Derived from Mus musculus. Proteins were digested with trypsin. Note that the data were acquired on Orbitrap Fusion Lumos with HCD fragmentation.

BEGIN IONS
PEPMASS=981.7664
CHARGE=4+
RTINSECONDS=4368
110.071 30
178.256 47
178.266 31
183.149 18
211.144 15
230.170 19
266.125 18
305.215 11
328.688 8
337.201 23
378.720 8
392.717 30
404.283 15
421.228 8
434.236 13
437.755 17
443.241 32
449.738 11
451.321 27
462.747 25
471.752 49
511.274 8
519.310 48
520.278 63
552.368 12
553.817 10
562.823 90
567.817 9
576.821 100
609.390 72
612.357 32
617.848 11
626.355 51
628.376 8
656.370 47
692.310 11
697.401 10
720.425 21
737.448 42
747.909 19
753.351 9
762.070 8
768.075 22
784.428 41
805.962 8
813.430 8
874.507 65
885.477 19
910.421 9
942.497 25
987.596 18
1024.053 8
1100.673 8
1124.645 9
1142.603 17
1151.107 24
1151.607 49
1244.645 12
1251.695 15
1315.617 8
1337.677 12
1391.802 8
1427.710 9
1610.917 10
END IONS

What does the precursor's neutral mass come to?
3923.036 Da, which is the difference m/z − 1.00728 multiplied by 4.

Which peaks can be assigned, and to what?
{"imm(H)": 110.071, "internal-PI-CO": 183.149, "internal-PI": 211.144, "internal-HQ": 266.125, "whole tag": 305.215, "b3^2": 328.688, "b4^2": 392.717, "b1": 404.283, "b5-H2O^2": 434.236, "y5^2": 437.755, "b5^2": 443.241, "y1": 451.321, "b6-H2O^2": 462.747, "b6^2": 471.752, "b7-H2O^2": 511.274, "b2": 519.310, "b7^2": 520.278, "y2": 552.368, "b8-H2O^2": 567.817, "b8^2": 576.821, "y3": 609.390, "b9-NH3^2": 617.848, "b9^2": 626.355, "a3": 628.376, "b3": 656.370, "y4-NH3": 720.425, "y4": 737.448, "b11^2": 747.909, "b4": 784.428, "y5": 874.507, "b5": 885.477, "b6": 942.497, "y6": 987.596, "y7": 1100.673, "y18-NH3^2": 1142.603, "y18^2": 1151.107, "y18^2 13C": 1151.607, "b9": 1251.695, "y9": 1391.802}

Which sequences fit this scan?
(tmtpro)-VDHQTGPIVWGEPGTNGQHAFYQLIHQGTK(tmtpro), 0.99